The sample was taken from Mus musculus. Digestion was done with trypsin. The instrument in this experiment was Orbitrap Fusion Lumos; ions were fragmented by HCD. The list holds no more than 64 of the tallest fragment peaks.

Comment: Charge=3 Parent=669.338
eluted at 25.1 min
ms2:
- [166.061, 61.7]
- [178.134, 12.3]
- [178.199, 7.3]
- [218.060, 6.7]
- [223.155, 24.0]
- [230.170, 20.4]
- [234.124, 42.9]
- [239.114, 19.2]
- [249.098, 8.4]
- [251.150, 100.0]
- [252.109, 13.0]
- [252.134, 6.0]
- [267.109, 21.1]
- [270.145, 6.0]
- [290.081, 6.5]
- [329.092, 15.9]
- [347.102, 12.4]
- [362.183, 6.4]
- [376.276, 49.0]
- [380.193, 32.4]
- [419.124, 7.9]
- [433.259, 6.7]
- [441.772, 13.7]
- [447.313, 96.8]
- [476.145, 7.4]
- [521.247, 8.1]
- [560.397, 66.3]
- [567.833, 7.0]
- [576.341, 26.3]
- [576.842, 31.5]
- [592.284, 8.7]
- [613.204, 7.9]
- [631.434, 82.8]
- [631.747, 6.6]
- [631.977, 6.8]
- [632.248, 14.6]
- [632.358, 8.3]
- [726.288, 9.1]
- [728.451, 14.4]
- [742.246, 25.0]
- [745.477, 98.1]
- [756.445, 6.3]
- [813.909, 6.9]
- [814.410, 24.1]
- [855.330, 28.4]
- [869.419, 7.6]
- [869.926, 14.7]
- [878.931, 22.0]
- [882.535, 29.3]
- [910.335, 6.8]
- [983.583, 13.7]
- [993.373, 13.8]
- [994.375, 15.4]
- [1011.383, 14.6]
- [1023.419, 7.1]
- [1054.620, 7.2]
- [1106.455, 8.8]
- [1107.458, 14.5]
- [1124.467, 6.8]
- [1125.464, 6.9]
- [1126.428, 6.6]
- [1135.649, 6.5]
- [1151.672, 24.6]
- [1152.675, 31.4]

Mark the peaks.
218.06 int. GC[+57.0215]; 223.16 a2; 230.17 cleaved tag; 239.11 int. TH; 249.10 int. HE-H2O; 251.15 b2; 252.11 int. HN; 252.13 int. PAT-H2O; 267.11 int. HE; 270.15 int. PAT; 290.08 int. C[+57.0215]E; 329.09 int. EGC[+57.0215]-H2O; 347.10 int. EGC[+57.0215]; 362.18 b3-H2O; 376.28 y1; 380.19 b3; 419.12 int. C[+57.0215]EE; 433.26 y6-NH3²⁺; 441.77 y6²⁺; 447.31 y2; 476.15 int. EGC[+57.0215]E; 521.25 int. PATHN; 560.40 y3; 567.83 y9-NH3²⁺; 576.34 y9²⁺; 576.84 y9²⁺ 13C; 592.28 int. PATHNA; 631.43 y4; 726.29 b6; 728.45 y5-NH3; 745.48 y5; 813.91 y13²⁺; 855.33 b7; 869.42 y14-H2O²⁺; 869.93 y14-H2O²⁺ 13C; 882.54 y6; 983.58 y7; 1023.42 b9; 1054.62 y8; 1106.46 b10-H2O; 1124.47 b10; 1125.46 b10 13C; 1151.67 y9; 1152.68 y9 13C

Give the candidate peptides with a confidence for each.
#1 IHEGC[+57.0215]EEPATHNALAK[+229.1629] (0.99)

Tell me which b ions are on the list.
b2, b3, b6, b7, b9 and b10.